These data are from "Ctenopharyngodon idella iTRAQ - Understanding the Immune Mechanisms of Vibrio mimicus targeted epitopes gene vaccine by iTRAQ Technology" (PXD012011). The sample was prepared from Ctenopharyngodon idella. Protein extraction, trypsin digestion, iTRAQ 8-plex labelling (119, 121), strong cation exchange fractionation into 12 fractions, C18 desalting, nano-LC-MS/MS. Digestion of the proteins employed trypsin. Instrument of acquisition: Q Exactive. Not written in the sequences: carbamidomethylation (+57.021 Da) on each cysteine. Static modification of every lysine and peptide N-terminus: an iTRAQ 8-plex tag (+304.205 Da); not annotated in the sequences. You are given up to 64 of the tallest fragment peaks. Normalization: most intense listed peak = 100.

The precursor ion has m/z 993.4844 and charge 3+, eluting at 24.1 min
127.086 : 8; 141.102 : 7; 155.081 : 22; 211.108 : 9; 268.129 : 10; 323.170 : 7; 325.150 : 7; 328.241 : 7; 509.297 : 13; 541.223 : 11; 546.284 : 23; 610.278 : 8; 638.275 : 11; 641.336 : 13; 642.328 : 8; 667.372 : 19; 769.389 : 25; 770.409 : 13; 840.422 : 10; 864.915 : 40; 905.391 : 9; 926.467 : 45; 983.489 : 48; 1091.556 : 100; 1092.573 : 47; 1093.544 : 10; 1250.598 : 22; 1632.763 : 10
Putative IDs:
* GFTGMQGPP[+15.9949]GPP[+15.9949]GPSGEPGPAGASGPAGPR (0.30)
* other (0.70)
Explained peaks: 641.336 y7 | 769.389 y9 | 840.422 y10 | 1091.556 y13 | 546.284 y13++ | 864.915 y20++ | 509.297 b2 | 667.372 b4 | 926.467 b6 | 983.489 b7 | 1250.598 b10 | 127.086 int(GP-CO) | 155.081 int(GP) | 211.108 int(PP[+15.9949]) | 268.129 int(GPP[+15.9949]) | 323.170 int(PGPA) | 325.150 int(GPP[+15.9949]G) | 541.223 int(P[+15.9949]GPSGE)